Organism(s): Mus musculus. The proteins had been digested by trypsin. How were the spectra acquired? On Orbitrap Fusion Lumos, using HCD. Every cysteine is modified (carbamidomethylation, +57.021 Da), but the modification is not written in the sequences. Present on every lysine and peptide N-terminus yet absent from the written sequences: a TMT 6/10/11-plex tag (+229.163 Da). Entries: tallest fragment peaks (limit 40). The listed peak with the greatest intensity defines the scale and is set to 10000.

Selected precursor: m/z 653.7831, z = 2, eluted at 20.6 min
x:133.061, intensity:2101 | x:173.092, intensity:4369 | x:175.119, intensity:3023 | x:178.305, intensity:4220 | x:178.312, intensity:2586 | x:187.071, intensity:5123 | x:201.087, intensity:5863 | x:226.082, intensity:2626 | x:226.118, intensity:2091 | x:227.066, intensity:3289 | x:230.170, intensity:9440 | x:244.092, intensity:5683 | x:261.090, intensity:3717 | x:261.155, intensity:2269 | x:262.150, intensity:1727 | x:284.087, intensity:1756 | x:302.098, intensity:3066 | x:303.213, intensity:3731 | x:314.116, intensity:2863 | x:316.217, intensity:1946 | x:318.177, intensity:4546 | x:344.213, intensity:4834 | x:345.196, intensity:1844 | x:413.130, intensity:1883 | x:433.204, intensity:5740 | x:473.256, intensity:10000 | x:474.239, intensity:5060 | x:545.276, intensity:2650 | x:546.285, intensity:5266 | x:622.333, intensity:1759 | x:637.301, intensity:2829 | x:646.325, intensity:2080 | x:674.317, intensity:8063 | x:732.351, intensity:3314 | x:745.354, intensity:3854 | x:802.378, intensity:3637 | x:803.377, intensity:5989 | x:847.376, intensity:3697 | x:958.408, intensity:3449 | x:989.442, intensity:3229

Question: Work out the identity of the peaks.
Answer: {"133.061": "y1 +N", "345.196": "b1 +D", "474.239": "b2 +E", "545.276": "b3 +A", "674.317": "b4 +E", "745.354": "b5 +A", "802.378": "b6 +G", "244.092": "y2-H2O", "302.098": "y3-NH3", "646.325": "a4", "230.170": "cleaved tag"}

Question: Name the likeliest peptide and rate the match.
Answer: DEAEAGEGGEN
P(correct): 99%

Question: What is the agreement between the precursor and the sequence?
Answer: The m/z should be 653.7835 in theory, so the error is -0.5 ppm.

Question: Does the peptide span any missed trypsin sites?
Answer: Zero.